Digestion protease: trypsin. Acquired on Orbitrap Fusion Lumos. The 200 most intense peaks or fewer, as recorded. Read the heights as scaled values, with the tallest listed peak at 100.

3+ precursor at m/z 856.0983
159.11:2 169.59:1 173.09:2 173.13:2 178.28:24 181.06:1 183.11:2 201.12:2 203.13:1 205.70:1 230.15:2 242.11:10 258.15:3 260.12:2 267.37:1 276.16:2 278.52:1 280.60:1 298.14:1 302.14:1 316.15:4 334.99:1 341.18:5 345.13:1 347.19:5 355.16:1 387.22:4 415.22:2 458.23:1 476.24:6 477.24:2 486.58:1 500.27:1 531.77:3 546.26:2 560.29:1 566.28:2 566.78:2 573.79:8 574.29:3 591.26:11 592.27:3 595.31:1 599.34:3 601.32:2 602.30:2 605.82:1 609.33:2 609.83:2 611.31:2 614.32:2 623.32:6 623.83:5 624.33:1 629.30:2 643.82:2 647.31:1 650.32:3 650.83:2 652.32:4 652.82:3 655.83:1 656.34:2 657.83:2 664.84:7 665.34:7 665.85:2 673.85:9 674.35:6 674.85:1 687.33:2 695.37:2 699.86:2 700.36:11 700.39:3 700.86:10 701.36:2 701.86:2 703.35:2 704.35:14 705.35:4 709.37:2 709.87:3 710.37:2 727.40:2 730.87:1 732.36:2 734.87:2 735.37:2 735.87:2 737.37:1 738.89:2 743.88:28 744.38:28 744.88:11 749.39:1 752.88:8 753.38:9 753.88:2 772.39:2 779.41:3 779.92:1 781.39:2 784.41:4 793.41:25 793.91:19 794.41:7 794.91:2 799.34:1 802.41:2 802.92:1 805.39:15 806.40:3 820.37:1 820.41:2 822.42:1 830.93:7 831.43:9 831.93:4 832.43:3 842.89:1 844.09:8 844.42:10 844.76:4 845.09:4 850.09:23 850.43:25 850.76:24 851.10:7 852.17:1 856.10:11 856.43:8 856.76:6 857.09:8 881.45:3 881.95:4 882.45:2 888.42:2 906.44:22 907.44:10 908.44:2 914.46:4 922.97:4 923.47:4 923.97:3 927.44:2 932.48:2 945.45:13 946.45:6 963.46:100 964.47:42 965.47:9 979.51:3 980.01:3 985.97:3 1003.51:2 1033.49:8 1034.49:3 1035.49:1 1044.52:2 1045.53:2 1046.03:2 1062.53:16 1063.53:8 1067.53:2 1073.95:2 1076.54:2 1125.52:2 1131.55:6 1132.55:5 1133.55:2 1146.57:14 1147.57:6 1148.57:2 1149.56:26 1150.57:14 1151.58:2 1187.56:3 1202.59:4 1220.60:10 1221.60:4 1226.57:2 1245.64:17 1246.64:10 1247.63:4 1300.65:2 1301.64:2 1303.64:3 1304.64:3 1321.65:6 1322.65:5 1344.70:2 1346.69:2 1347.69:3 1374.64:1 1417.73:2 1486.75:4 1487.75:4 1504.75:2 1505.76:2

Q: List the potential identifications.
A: ISDVMTKEELVTASVGTTLDEAEK
Confidence in the match: confident

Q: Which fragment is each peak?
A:
173.09,int(TA)
173.13,a2
183.11,b2-H2O
201.12,b2
230.15,int(TK)
242.11,int(TAS-H2O)
258.15,y2-H2O
260.12,int(TAS)
276.16,y2
298.14,b3-H2O
302.14,int(SDV)
316.15,b3
347.19,y3
387.22,a4
415.22,b4
458.23,y4-H2O
476.24,y4
477.24,y4 isotope
500.27,int(KEEL)
531.77,y10++
546.26,b5
566.28,y11-H2O++
566.78,y11-H2O++ isotope
573.79,b10++
574.29,b10++ isotope
591.26,y5
592.27,y5 isotope
614.32,b11-H2O++
623.32,b11++
623.83,b11++ isotope
624.33,b11++ 2nd isotope
629.30,b6-H2O
647.31,b6
652.32,y13-H2O++
652.82,y13-H2O++ isotope
664.84,b12-H2O++
665.34,b12-H2O++ isotope
665.85,b12-H2O++ 2nd isotope
673.85,b12++
674.35,b12++ isotope
674.85,b12++ 2nd isotope
700.36,b13-H2O++
700.86,b13-H2O++ isotope
701.36,b13-H2O++ 2nd isotope
701.86,b13-H2O++ 3rd isotope
704.35,y6
705.35,y6 isotope
709.37,b13++
709.87,b13++ isotope
710.37,b13++ 2nd isotope
743.88,b14-H2O++
744.38,b14-H2O++ isotope
744.88,b14-H2O++ 2nd isotope
752.88,b14++
753.38,b14++ isotope
753.88,b14++ 2nd isotope
793.41,b15-H2O++
793.91,b15-H2O++ isotope
794.41,b15-H2O++ 2nd isotope
794.91,b15-H2O++ 3rd isotope
802.41,b15++
802.92,b15++ isotope
805.39,y7
806.40,y7 isotope
822.42,b16-NH3++
830.93,b16++
831.43,b16++ isotope
831.93,b16++ 2nd isotope
832.43,b16++ 3rd isotope
850.09,precursor-H2O+++
850.43,precursor-H2O+++ isotope
850.76,precursor-H2O+++ 2nd isotope
851.10,precursor-H2O+++ 3rd isotope
856.10,precursor+++
856.43,precursor+++ isotope
856.76,precursor+++ 2nd isotope
881.45,b17++
881.95,b17++ isotope
882.45,b17++ 2nd isotope
888.42,y8-H2O
906.44,y8
907.44,y8 isotope
908.44,y8 2nd isotope
922.97,b18-H2O++
923.47,b18-H2O++ isotope
923.97,b18-H2O++ 2nd isotope
945.45,y9-H2O
946.45,y9-H2O isotope
963.46,y9
964.47,y9 isotope
965.47,y9 2nd isotope
979.51,b19-H2O++
980.01,b19-H2O++ isotope
1033.49,b9
1034.49,b9 isotope
1035.49,b9 2nd isotope
1044.52,y10-H2O
1045.53,y10-H2O isotope
1062.53,y10
1063.53,y10 isotope
1067.53,y20-H2O++
1076.54,y20++
1131.55,y11-H2O
1132.55,y11-H2O isotope
1133.55,y11-H2O 2nd isotope
1146.57,b10
1147.57,b10 isotope
1148.57,b10 2nd isotope
1149.56,y11
1150.57,y11 isotope
1151.58,y11 2nd isotope
1202.59,y12-H2O
1220.60,y12
1221.60,y12 isotope
1245.64,b11
1246.64,b11 isotope
1247.63,b11 2nd isotope
1303.64,y13-H2O
1304.64,y13-H2O isotope
1321.65,y13
1322.65,y13 isotope
1346.69,b12
1347.69,b12 isotope
1417.73,b13
1486.75,b14-H2O
1487.75,b14-H2O isotope
1504.75,b14
1505.76,b14 isotope